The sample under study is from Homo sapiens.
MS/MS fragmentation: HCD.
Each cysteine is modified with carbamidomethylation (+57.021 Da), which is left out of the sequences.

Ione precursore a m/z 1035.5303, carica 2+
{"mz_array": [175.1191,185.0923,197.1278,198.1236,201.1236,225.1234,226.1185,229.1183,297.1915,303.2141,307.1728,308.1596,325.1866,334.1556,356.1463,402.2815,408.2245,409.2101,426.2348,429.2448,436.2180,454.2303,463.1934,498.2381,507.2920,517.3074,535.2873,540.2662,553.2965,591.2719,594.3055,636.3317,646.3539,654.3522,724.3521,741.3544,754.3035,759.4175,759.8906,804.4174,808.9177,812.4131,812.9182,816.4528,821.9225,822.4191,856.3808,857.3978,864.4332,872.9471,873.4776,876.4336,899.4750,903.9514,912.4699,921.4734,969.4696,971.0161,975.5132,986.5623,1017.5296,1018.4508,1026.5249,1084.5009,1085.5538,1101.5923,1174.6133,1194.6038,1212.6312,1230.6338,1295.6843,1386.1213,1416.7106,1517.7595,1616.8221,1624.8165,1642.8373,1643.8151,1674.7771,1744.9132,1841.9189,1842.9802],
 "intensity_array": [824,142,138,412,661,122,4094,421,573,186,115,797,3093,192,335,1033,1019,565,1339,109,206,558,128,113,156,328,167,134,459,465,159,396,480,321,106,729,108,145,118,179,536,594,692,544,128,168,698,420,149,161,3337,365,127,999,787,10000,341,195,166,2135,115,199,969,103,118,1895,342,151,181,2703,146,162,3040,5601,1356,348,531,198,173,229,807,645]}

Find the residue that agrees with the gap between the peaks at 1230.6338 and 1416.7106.
Taking the difference yields 186.0768, in agreement with tryptophan (W), residue mass 186.0793.

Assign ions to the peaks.
175.1191: y1, 197.1278: int VP, 198.1236: int PQ-CO, 201.1236: a2, 226.1185: int PQ, 229.1183: b2, 303.2141: y2, 308.1596: b3-H2O, 325.1866: int VPQ, 402.2815: y3, 426.2348: a4, 436.2180: b4-H2O, 454.2303: b4, 517.3074: y4, 535.2873: b5-H2O, 553.2965: b5, 636.3317: b6-H2O, 646.3539: y5, 654.3522: b6, 741.3544: int PQVTWE, 808.9177: y14 2+, 816.4528: y7, 822.4191: b7-H2O, 864.4332: y15-NH3 2+, 872.9471: y15 2+, 873.4776: y8, 912.4699: y16-H2O 2+, 921.4734: y16 2+, 969.4696: b8, 971.0161: y17 2+, 986.5623: y9, 1026.5249: parent-H2O 2+, 1084.5009: b9, 1101.5923: y10, 1212.6312: y11-H2O, 1230.6338: y11, 1416.7106: y12, 1517.7595: y13, 1616.8221: y14, 1841.9189: y16

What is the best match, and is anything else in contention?
EVPQVTWEDIGGLEDVKR
Estimated confidence: almost certain, 99%

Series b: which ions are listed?
b2, b4, b5, b6, b8 and b9.

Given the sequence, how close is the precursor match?
Using the theoretical m/z of 1035.5287, one obtains an error of +1.5 ppm.

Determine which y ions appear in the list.
y1, y2, y3, y4, y5, y7, y8, y9, y10, y11, y12, y13, y14, y15, y16 and y17.